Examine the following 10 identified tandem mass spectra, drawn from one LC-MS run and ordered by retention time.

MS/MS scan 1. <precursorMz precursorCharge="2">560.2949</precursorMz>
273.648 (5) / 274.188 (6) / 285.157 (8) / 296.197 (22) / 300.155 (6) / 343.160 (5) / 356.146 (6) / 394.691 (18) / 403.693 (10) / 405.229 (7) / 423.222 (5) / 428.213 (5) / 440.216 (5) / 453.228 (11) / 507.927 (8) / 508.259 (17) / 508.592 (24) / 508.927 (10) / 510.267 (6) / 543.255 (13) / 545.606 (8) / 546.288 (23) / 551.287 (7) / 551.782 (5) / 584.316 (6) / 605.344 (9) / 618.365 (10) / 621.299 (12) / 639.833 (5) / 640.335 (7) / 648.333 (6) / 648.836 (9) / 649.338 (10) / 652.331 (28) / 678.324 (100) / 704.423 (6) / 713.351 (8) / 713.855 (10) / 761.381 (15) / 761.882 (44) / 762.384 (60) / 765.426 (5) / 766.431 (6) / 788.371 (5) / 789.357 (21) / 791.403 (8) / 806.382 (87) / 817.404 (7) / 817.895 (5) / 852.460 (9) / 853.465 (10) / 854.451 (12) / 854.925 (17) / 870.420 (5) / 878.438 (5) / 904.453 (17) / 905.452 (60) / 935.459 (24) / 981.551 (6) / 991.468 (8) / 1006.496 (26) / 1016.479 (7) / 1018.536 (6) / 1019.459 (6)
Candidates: {"LTVQGSEMVR": "99%"}
Peak labels:
y2 274.188
VQG internal 285.157
b3-H2O 296.197
y7-H2O++ 394.691
y7++ 403.693
y3 405.229
y8++ 453.228
prec-H2O++ 551.287
prec-NH3++ 551.782
y5 621.299
y6 678.324
y7-H2O 788.371
y7-NH3 789.357
y7 806.382
y8 905.452
y9 1006.496
Probably co-isolated: ALDQVGQPEEADKSFSEVKR/4 at m/z 559.03, with b3 300.155, b4 428.213, y6 765.426, y7 852.460

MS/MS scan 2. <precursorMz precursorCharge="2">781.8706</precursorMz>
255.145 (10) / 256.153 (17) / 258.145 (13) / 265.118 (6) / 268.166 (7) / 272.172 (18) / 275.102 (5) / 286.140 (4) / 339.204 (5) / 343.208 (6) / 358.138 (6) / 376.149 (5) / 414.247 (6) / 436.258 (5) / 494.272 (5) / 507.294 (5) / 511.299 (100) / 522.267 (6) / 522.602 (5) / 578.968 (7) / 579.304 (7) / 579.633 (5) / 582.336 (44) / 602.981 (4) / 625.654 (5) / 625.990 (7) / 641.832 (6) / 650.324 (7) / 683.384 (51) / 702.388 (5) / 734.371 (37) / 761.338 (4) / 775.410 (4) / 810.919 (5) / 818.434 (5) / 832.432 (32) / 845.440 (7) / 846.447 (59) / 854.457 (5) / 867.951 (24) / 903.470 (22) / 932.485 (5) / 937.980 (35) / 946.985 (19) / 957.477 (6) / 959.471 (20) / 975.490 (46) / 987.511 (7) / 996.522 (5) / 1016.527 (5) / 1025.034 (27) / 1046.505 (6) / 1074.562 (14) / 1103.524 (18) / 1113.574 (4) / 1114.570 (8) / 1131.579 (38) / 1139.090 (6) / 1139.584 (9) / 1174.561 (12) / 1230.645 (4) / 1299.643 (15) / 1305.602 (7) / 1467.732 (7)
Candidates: {"TGVMAGSPC(+57.02)PVEVMK": "90%"}
Peak labels:
b3 258.145
y6 702.388
y8 959.471
y9 1046.505
y10 1103.524
y11 1174.561
y12 1305.602
Probably co-isolated: GQGPETTIVHHAAPAPVAASVGVEYTAPAAPR/4 at m/z 781.40, with y2 272.172, y3 343.208, y4 414.247, y5 511.299, y6 582.336, y7 683.384, y8 846.447, y9 975.490, y10 1074.562, y11 1131.579, y12 1230.645, b13 1299.643, b15 1467.732

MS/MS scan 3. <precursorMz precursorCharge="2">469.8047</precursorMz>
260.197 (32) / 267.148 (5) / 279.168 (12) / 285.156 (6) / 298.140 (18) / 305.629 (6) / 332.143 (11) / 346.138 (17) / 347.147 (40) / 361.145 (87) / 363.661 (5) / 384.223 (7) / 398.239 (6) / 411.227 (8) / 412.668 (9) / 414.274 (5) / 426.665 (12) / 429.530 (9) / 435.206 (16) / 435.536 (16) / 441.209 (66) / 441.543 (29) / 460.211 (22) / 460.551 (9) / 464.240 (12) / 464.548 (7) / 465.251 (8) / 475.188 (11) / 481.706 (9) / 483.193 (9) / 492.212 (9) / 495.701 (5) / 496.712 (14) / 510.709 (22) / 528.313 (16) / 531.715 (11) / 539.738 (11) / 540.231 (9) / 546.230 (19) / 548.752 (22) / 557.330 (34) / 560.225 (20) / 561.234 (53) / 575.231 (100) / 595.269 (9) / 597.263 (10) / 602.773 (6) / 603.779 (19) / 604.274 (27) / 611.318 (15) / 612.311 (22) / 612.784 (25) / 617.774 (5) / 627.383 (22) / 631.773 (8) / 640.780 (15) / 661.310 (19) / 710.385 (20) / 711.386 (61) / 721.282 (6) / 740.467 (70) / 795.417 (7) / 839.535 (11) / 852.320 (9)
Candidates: {"VVLVNGLPK": "90%"}
Peak labels:
y4 414.274
y5 528.313
y6 627.383
y7 740.467
y8 839.535

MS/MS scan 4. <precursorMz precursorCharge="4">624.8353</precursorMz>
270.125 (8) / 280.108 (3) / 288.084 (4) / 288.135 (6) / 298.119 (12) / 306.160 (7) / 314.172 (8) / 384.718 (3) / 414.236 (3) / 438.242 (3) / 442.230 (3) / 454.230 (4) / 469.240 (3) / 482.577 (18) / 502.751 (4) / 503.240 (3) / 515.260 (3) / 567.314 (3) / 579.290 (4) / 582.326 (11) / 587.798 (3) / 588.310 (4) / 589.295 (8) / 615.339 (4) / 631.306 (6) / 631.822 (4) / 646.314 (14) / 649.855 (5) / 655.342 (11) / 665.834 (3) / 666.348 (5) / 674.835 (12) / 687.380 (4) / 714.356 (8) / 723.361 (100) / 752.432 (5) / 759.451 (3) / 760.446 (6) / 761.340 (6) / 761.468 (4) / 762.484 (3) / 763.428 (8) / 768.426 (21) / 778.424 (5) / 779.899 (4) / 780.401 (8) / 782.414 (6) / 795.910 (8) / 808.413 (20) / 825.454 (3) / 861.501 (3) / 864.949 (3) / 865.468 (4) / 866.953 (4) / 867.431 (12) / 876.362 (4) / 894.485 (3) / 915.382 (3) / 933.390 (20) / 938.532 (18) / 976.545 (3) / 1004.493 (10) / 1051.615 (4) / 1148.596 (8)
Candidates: {"SVKPGDALIGLPSSGLHSNGYSLAR": "99%"}
Peak labels:
b8++ 384.718
PSSGL internal 442.230
PGDAL internal 454.230
y14+++ 482.577
y9++ 502.751
PGDALI internal 567.314
y11-NH3++ 579.290
y11++ 587.798
b7 655.342
y13-H2O++ 665.834
y13++ 674.835
y14-H2O++ 714.356
y14++ 723.361
b8 768.426
y15++ 779.899
y7 780.401
y16++ 808.413
y17++ 864.949
y8 867.431
b10 938.532
y9 1004.493
b11 1051.615

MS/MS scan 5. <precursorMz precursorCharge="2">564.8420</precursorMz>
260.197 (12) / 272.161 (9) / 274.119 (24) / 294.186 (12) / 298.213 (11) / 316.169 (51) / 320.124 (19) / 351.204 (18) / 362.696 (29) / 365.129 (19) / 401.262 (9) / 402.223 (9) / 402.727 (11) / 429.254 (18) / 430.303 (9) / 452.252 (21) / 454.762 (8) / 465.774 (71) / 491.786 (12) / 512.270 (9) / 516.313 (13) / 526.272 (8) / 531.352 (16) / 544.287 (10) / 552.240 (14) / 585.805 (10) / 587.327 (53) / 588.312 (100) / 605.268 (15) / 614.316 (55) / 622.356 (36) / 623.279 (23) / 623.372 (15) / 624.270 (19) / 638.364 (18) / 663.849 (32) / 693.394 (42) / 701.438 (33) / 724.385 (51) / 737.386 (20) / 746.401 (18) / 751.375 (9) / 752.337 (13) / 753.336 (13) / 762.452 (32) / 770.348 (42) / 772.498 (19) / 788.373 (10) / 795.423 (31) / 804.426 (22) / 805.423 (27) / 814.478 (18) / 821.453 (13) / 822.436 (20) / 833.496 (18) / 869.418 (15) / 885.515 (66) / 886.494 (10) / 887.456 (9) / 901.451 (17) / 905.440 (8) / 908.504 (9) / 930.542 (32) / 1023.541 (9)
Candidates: {"VVPAFVGQALK": "90%"}
Peak labels:
y2 260.197
y9++ 465.774
y5 516.313
y7 762.452
y8 833.496
y9 930.542
Probably co-isolated: EDVHAAFVQAGLTGFK/3 at m/z 563.96, with y3 351.204, y4 452.252, b5 552.240, y6 622.356, b6 623.279, y7 693.394, b7 770.348, y8 821.453, b8 869.418

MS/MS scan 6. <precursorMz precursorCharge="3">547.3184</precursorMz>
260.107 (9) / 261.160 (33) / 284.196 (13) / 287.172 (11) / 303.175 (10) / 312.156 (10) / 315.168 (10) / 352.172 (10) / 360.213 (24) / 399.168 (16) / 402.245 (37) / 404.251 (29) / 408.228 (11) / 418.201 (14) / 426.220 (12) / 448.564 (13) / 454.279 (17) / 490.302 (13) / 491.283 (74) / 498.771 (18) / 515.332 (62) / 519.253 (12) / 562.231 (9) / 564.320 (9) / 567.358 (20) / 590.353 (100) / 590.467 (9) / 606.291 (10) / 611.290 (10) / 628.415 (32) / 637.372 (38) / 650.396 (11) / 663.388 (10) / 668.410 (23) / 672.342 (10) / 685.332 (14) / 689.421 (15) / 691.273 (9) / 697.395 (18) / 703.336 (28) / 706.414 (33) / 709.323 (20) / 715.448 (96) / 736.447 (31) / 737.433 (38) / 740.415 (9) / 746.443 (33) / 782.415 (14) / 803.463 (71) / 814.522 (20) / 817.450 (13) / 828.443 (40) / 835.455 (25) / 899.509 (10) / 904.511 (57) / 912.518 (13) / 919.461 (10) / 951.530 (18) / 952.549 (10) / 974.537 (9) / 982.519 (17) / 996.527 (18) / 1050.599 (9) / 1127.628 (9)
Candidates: {"TKFIFVTGGVVSSLGK": "99%"}
Peak labels:
VTGG internal 315.168
b6-NH3++ 360.213
y4 404.251
FIF internal 408.228
b4 490.302
y5 491.283
y6 590.353
b5 637.372
y7 689.421
y14-NH3++ 697.395
b6 736.447
y8 746.443
y9 803.463
y10 904.511
b9 951.530
b10 1050.599

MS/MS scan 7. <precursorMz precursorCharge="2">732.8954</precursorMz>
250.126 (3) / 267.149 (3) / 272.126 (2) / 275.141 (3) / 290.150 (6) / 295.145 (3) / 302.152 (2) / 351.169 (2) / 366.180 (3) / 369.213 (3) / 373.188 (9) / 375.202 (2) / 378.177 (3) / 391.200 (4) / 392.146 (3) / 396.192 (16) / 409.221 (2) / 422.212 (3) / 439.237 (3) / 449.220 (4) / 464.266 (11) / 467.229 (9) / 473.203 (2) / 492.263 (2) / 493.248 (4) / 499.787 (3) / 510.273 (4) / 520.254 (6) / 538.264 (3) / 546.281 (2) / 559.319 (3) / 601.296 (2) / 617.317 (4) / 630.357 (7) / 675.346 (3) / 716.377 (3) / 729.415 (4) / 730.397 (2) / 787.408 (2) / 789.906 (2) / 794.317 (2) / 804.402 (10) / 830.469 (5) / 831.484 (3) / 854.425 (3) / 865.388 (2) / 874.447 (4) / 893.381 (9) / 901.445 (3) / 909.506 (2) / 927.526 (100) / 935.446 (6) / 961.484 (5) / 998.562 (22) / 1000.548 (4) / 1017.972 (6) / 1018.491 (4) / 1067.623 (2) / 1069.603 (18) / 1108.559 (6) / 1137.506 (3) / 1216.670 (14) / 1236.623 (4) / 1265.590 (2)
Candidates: {"TFFAAPTVAALAER": "99%"}
Peak labels:
FF-CO internal 267.149
FAA internal 290.150
FF internal 295.145
FFA internal 366.180
APTV internal 369.213
y3 375.202
b3-H2O 378.177
b3 396.192
a4 439.237
b4-H2O 449.220
y9++ 464.266
b4 467.229
y10++ 499.787
a5 510.273
b5-H2O 520.254
b5 538.264
y5 559.319
y6 630.357
y8 830.469
y9 927.526
y10 998.562
y11 1069.603
y12 1216.670

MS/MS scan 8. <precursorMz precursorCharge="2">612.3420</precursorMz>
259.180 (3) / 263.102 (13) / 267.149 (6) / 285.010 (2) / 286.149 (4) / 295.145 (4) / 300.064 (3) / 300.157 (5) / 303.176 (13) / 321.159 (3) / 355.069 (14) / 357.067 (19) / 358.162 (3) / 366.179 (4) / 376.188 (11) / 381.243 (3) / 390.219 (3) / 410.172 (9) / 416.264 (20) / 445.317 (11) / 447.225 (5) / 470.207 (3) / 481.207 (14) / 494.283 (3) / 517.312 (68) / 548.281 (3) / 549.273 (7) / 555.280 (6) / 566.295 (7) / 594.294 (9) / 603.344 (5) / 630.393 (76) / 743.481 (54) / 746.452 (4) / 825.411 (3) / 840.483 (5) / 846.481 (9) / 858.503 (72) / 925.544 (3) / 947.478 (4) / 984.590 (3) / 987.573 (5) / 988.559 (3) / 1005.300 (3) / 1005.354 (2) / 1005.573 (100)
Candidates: {"AFFDLLTIQR": "99%"}
Peak labels:
FD internal 263.102
FF-CO internal 267.149
y2-NH3 286.149
FF internal 295.145
y2 303.176
b3 366.179
FDL internal 376.188
FFD internal 410.172
y3 416.264
b4 481.207
y8-H2O++ 494.283
y4 517.312
a5 566.295
b5 594.294
prec-H2O++ 603.344
y5 630.393
y6 743.481
y7-H2O 840.483
y7 858.503
y8-H2O 987.573
y8-NH3 988.559
y8 1005.573

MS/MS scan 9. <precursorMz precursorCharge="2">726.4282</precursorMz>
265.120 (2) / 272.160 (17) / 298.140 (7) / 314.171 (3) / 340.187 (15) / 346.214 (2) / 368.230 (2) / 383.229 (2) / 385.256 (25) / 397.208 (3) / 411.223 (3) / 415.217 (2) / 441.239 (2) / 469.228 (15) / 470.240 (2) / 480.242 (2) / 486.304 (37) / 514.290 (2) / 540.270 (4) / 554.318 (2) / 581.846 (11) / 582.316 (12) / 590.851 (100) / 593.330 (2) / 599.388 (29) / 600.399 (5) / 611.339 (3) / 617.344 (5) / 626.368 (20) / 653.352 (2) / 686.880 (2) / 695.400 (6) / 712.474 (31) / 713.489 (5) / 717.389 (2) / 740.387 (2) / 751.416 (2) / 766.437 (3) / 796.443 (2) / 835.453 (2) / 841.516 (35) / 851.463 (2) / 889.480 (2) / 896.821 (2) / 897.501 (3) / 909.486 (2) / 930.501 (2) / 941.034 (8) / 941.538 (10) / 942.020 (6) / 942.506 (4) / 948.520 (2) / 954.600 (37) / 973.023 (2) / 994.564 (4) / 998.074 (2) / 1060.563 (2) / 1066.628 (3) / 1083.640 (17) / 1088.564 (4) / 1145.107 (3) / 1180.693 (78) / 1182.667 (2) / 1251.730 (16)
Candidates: {"SLAPELELLTPIR": "99%"}
Peak labels:
b3 272.160
APE internal 298.140
PEL internal 340.187
y3-NH3 368.230
y3 385.256
LAPE internal 411.223
PELE internal 469.228
b5-H2O 480.242
y4 486.304
y10-H2O++ 581.846
PELEL internal 582.316
y10++ 590.851
b6-H2O 593.330
y5 599.388
b6 611.339
y11++ 626.368
PELELL internal 695.400
y6 712.474
b7 740.387
b8-H2O 835.453
y7 841.516
y8 954.600
y9 1083.640
y10 1180.693
y11 1251.730

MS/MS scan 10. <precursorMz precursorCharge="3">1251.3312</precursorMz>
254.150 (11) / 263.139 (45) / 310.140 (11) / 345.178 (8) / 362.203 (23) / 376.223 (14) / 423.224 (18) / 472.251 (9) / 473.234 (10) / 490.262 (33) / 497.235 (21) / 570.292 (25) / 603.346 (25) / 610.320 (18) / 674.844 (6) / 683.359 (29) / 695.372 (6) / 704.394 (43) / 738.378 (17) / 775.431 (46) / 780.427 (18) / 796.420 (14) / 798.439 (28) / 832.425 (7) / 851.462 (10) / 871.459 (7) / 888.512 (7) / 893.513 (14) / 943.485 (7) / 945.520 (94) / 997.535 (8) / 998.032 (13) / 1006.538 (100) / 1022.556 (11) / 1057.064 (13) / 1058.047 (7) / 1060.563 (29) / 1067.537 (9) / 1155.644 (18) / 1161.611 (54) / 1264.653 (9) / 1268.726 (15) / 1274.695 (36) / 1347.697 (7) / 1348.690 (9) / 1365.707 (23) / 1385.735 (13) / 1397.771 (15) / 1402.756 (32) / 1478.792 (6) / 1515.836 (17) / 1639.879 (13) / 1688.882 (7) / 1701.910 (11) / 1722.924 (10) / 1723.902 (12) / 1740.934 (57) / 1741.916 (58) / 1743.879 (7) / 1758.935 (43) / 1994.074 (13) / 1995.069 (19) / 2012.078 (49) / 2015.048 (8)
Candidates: {"YVLPPDIFPILENQTPGVGGEIQLTDGLATLQQSK": "99%"}
Peak labels:
PGV internal 254.150
b2 263.139
PPD internal 310.140
y3-NH3 345.178
y3 362.203
b3 376.223
LPPD internal 423.224
y4-H2O 472.251
y4-NH3 473.234
y4 490.262
PGVGGE internal 497.235
PPDIF internal 570.292
y5 603.346
PILENQ internal 695.372
y6 704.394
y7 775.431
b7-H2O 780.427
b7 798.439
y16++ 851.462
y17-NH3++ 871.459
y8 888.512
y20-H2O++ 997.535
y20-NH3++ 998.032
y20++ 1006.538
y21++ 1057.064
y10 1060.563
b10 1155.644
y11 1161.611
b11 1268.726
y12 1274.695
y13-NH3 1385.735
b12 1397.771
y13 1402.756
y14 1515.836
b14 1639.879
y32++ 1688.882
y16 1701.910
b15-H2O 1722.924
b15-NH3 1723.902
b15 1740.934
y17 1758.935
b18 1994.074
b18 isotope 1995.069
y20 2012.078

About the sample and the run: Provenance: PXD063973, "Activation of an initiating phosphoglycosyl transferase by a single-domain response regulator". Sampled organism(s): Myxococcus xanthus DK 1622. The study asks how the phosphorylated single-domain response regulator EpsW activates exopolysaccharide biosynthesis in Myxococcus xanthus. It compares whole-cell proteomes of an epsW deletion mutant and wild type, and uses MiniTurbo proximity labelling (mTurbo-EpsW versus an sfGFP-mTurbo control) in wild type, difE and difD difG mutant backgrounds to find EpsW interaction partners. Digested with trypsin. These are HCD spectra acquired on Orbitrap Exploris 480.